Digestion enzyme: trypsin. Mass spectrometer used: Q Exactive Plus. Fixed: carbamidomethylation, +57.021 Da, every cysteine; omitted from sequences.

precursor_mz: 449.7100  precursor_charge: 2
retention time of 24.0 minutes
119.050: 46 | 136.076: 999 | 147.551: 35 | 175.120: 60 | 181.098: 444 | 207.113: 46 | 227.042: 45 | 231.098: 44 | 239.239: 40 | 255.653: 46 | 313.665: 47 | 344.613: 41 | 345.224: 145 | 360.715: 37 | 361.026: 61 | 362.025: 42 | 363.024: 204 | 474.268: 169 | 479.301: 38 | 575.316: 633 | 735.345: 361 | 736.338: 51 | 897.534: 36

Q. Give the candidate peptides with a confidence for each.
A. YCTEVAR
Estimated probability: 0.99

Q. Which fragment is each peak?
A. 136.076 is imm. Y, 575.316 is y5+, 735.345 is y6+, 474.268 is y4+, 345.224 is y3+, 175.120 is y1+, 231.098 is int. TE

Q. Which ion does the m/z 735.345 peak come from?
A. For m/z 735.345, the assignment is y6+: the last 6 residues (CTEVAR), charge 1+.

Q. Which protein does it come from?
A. Protein transport protein sec-16A.1 (sec-16A.1, P34643), residues 760 to 766; it is shared, with other genes numbering 1.

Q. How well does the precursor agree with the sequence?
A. Calculated m/z 449.7080 implies an error of +4.4 ppm.